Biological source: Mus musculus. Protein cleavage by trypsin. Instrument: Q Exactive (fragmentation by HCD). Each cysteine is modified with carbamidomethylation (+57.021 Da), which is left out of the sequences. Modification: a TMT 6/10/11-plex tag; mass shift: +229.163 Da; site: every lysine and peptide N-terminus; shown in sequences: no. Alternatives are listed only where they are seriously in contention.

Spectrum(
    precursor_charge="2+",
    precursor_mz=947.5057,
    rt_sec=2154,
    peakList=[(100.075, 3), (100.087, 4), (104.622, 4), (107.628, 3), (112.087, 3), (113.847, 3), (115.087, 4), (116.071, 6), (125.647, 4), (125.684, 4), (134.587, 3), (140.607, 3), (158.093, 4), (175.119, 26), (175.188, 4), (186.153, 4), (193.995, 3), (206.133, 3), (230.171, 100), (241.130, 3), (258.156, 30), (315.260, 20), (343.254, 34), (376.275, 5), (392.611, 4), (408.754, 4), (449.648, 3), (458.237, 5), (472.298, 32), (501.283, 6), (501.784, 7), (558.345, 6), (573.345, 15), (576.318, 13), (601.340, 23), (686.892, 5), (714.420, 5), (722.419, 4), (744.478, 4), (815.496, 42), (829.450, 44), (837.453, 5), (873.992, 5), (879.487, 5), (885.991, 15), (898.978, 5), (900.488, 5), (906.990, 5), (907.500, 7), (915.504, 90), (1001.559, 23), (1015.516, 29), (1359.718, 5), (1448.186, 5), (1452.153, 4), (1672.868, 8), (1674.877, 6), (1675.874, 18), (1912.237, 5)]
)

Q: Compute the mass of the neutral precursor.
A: Result 1892.997 Da; calc: (m/z − 1.00728) × 2.

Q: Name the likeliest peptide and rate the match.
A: LEELDADKAEM(ox)R
Confidence: 0.99

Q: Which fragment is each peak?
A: immonium R-NH3 at 112.087, y1-NH3 at 158.093, y1 at 175.119, whole tag at 230.171, y2-CH4SO at 258.156, a1 at 315.260, b1 at 343.254, y4-CH4SO at 458.237, b2 at 472.298, internal-KAE at 558.345, a3 at 573.345, b3 at 601.340, b8²⁺ at 686.892, b4 at 714.420, y5-CH4SO at 815.496, b5 at 829.450, y5 at 879.487, b6 at 900.488, precursor-CH4SO²⁺ at 915.504, y7-CH4SO at 1001.559, b7 at 1015.516

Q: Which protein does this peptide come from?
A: ATP-binding cassette sub-family F member 2 (Abcf2, Q99LE6), residues 201 to 212.

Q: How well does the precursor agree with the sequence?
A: Theory gives m/z 947.5032; the error is then +2.6 ppm.

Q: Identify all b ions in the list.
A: b1, b2, b3, b4, b5, b6, b7 and b8.

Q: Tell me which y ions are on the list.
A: y1 and y5.